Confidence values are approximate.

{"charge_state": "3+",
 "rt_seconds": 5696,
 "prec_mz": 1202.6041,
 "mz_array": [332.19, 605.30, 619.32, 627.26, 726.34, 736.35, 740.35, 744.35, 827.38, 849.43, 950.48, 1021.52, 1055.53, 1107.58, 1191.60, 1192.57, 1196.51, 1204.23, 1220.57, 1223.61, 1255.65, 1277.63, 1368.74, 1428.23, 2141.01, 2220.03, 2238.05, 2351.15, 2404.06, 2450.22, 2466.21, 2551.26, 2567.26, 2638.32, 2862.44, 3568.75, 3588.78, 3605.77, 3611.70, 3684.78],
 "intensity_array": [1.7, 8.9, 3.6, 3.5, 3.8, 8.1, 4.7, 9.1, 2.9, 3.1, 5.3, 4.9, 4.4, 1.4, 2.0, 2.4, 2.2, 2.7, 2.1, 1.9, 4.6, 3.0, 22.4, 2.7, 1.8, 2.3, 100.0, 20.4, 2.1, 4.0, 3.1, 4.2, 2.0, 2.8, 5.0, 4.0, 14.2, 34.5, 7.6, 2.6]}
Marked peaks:
2238.05	y21
3605.77	parent
1368.74	b14
2351.15	y22
744.35	b8
605.30	y5
736.35	y6
950.48	y8
2862.44	y27
1021.52	y9
1255.65	b13
1055.53	b11
2551.26	y24
2450.22	y23
726.34	b8-18
627.26	PPSSEE internal
849.43	y7
2466.21	b25-18
2638.32	b27-18
2567.26	b26-18
1223.61	y11
2141.01	y20
332.19	y3
Best hit: LDVGSNSAPTLTVLPPSSEELSSTTTATLMC[Carbamidomethyl]LANK
Reliability: 0.90
Mods: carbamidomethylation on C31 | Chemical formula: C152H257N39O57S2 | Calculated monoisotopic mass: 3604.7852 Da | Explained intensity: 81% | Backbone bonds with an ion: 13 of 34 | Residues whose order the peaks leave open: L1-A8, P9-L11, P16-T24, C31-L32, A33-K35

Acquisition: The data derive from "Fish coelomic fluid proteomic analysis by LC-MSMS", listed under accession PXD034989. The proteins were cleaved with trypsin. The mass spectrometer used for acquisition was timsTOF Pro.